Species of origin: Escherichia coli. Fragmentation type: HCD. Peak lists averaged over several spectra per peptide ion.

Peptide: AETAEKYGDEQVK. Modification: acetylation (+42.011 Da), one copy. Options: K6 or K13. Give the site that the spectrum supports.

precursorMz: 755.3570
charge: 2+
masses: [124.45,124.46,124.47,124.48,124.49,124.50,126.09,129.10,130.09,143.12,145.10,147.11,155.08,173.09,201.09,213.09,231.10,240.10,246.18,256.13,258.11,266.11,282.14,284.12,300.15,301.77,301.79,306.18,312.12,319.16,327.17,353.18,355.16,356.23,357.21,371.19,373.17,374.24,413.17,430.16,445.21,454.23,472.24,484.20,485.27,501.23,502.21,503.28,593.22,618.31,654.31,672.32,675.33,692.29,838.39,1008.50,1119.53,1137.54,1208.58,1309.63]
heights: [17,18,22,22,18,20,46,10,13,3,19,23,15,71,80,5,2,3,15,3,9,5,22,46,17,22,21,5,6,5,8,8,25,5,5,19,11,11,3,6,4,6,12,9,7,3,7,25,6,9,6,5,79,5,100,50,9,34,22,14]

The peptide is AETAEK(+42.01)YGDEQVK, with the modification on K6. Placement on K6 fits y4 at 503.28, y6 at 675.33 and y7 at 838.39; placement on K13 does not.

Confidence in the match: high
Peak identities: K(ac)-NH3 immonium at 126.09, y1-H2O at 129.10, y1-NH3 at 130.09, K(ac) immonium at 143.12, y1 at 147.11, a2 at 173.09, b2 at 201.09, int ET-H2O at 213.09, int ET at 231.10, int EQ-H2O at 240.10, y2 at 246.18, int EQ at 258.11, int EK(+42.01)-H2O at 282.14, b3-H2O at 284.12, int EK(+42.01) at 300.15, int AEK(+42.01)-H2O at 353.18, b4-H2O at 355.16, y3-H2O at 356.23, y3-NH3 at 357.21, int AEK(+42.01) at 371.19, b4 at 373.17, y3 at 374.24, int GDEQ at 430.16, int TAEK(+42.01) at 472.24, b5-H2O at 484.20, y4-H2O at 485.27, b5 at 502.21, y4 at 503.28, y5 at 618.31, b6-H2O at 654.31, b6 at 672.32, y6 at 675.33, y7 at 838.39, y8 at 1008.50, y9-H2O at 1119.53, y9 at 1137.54, y10 at 1208.58, y11 at 1309.63